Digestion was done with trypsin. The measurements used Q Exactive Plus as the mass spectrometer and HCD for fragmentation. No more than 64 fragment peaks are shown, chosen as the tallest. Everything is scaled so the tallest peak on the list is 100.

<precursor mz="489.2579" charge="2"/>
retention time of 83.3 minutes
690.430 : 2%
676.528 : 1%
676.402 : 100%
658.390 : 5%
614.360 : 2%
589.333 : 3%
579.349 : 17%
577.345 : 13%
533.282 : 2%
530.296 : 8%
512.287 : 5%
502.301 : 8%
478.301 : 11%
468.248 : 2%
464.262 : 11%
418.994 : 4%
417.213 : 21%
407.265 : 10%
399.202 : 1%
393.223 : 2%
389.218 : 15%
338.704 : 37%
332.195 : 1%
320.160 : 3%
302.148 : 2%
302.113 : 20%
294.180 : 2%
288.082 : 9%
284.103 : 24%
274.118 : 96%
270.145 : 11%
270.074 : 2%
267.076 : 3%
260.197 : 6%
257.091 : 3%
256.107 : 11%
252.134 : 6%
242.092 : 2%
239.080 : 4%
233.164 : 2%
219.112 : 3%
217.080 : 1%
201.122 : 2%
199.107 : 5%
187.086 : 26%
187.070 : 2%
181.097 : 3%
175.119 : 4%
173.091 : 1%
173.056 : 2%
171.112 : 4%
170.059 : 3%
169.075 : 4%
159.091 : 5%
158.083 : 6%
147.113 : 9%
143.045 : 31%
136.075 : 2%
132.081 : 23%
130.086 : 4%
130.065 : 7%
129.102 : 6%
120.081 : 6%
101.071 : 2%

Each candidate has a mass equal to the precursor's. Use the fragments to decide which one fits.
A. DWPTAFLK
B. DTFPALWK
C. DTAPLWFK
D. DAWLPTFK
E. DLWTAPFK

A, i.e. DWPTAFLK.

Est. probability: 99%
Fragment matches: {"y6": 676.40, "a2": 274.12, "y6²⁺": 338.70, "b2-H2O": 284.10, "int(PTAF)": 417.21, "b2": 302.11, "y5": 579.35, "y4": 478.30, "int(PTA)": 270.15, "y3": 407.27, "y1": 147.11, "int(PTAFL)": 530.30, "y1-H2O": 129.10, "y2": 260.20, "imm. F": 120.08, "int(PTA-H2O)": 252.13, "imm. W": 159.09, "y6-H2O": 658.39, "int(PT)": 199.11, "y1-NH3": 130.09, "int(PT-CO)": 171.11, "int(PT-H2O)": 181.10, "int(AF)": 219.11, "int(TAF)": 320.16, "int(TAF-H2O)": 302.15, "int(AFL)": 332.20, "int(TA)": 173.09}